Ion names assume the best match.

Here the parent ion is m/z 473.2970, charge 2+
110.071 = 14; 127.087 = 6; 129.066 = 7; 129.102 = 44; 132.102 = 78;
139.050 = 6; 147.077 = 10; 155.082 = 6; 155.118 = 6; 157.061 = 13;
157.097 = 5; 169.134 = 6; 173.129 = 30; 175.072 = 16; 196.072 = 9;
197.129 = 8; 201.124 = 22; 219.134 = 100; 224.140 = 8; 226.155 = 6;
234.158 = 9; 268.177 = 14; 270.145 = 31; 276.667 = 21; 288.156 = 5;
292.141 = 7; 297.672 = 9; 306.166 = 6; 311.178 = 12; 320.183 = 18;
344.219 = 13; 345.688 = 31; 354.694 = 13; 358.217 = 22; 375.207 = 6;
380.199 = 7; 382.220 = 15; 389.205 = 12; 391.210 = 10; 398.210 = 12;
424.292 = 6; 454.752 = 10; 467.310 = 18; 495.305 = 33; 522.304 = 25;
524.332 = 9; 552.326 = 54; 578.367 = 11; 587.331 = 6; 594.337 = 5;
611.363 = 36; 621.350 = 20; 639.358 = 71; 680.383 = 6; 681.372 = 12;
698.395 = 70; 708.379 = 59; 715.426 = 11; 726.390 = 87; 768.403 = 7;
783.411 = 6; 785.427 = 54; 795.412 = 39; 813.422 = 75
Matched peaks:
| m/z | ion |
|---|---|
| 132.102 | y1 |
| 698.395 | b7-NH3 |
| 522.304 | y5 |
| 358.217 | b7^2 |
| 110.071 | imm H |
| 715.426 | b7 |
| 578.367 | b6 |
| 226.155 | b2 |
| 424.292 | b4 |
Suggested sequence: KPVVPGHVL (almost certain)
Modified residues: none
Elemental formula: C45H76N12O10
Monoisotopic mass: 944.5807 Da
Precursor error: -1.4 ppm
Share of listed intensity explained: 17%
Bond coverage: 5 of 8
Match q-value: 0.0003
Species: Homo sapiens
Observed mass: 944.579 Da

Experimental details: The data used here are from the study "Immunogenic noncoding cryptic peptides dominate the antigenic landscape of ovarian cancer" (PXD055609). The analysed material came from Homo sapiens. Conditions of this sample: clinical group: metastatic ovarian cancer; extract: HLA class I immunopeptidome. No enzymatic digestion preceded the measurement of these peptides. The instrument in this experiment was Orbitrap Eclipse; ions were fragmented by HCD.